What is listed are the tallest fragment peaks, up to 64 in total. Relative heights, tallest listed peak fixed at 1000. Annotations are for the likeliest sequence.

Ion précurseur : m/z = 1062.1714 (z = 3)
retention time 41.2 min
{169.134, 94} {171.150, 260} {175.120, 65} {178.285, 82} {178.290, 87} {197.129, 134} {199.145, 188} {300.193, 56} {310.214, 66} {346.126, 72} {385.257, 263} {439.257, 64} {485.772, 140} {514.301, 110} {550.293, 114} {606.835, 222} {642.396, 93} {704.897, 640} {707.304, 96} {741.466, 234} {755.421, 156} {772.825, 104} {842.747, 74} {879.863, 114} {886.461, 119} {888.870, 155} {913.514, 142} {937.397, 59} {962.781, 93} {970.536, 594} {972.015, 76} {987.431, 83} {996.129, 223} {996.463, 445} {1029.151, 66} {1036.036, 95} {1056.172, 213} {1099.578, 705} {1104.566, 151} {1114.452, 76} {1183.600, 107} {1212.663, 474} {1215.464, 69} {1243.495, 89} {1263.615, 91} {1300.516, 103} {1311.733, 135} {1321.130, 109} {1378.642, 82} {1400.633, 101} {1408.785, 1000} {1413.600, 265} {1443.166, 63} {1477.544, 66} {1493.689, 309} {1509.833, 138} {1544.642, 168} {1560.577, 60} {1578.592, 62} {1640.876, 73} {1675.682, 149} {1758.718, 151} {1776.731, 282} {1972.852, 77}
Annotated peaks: 175.120 y1 +R; 385.257 y3 +PL; 514.301 y4 +E; 642.396 y5 +K; 741.466 y6 +V; 913.514 y8 +GD; 970.536 y9 +G; 485.772 y9++; 1099.578 y10 +E; 550.293 y10++; 1212.663 y11 +I; 606.835 y11++; 1311.733 y12 +V; 1408.785 y13 +P; 704.897 y13++; 1509.833 y14 +T; 755.421 y14++; 1640.876 y15 +M; 886.461 y16++ +M; 1036.036 y19++ +EGI; 1104.566 y20++ +H; 1183.600 y22++ +GT; 1263.615 y23++ +C[Carbamidomethyl]; 1321.130 y24++ +D; 1378.642 y25++ +D; 1443.166 y26++ +E; 1493.689 y27++ +T; 996.129 y27+++; 1029.151 y28+++ +V; 199.145 b2 +VV; 300.193 b3 +T; 1114.452 b10; 1243.495 b11 +E; 1300.516 b12 +G; 1413.600 b13 +I; 707.304 b13++; 1544.642 b14 +M; 772.825 b14++; 1675.682 b15 +M; 1776.731 b16 +T; 888.870 b16++; 937.397 b17++ +P; 1972.852 b18 +V; 1400.633 b26++; 1758.718 b16-H2O; 879.863 b16-H2O++; 171.150 a2; 1056.172 parent-H2O+++; 169.134 PV-CO internal; 197.129 PV internal; 310.214 PVI internal; 346.126 TED internal; 439.257 PVIE internal; 996.463 y27+++ 13C
Possible identities:
1. VVTEDDC[Carbamidomethyl]GTHEGIMMTPVIEGGDVKEPLR - confident
Modifications: carbamidomethylation on C7 | Calculated monoisotopic mass: 3183.4886 Da | Error: +1.2 ppm | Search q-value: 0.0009 | From protein: DNA-directed RNA polymerase subunit beta' (rpoC, P0A8T8) | Location: 808-836 | Organism: Escherichia coli | Cleavage: one end was not made by the enzyme | Stretches of unproven order: G8-T9, G22-D23, P27-L28

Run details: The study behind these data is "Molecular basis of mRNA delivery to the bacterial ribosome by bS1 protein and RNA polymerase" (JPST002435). Source organism: Escherichia coli. Experimental condition: fraction: peptide SEC fraction 5. Digested with trypsin. Fragmentation: HCD; instrument: Orbitrap Fusion Lumos.